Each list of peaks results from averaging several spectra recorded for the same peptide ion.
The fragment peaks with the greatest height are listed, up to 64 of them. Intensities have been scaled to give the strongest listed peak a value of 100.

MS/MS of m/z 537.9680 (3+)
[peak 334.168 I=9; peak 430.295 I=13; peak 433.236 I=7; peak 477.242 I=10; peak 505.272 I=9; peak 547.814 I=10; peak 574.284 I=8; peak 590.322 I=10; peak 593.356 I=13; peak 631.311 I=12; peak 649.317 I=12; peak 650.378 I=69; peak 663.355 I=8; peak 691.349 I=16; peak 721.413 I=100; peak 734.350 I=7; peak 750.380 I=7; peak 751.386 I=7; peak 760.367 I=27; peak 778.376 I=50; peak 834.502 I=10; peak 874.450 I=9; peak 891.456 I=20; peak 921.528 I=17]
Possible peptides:
- KFQTWSIAGYLVAK - 0.99
Mods: none
Calculated monoisotopic mass: 1610.8821 Da
Explained intensity: 81%
Backbone bonds with an ion: 7 of 13
Interpreted peaks: 334.168 internal GYL; 430.295 y_4; 433.236 internal GYLV; 505.272 b_4; 593.356 y_5; 650.378 y_6; 663.355 a_5; 691.349 b_5; 721.413 y_7; 750.380 a_6; 760.367 b_6-H2O; 778.376 b_6; 834.502 y_8; 891.456 b_7; 921.528 y_9

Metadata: The biological material was derived from Zea mays. Fragmentation mode: CID.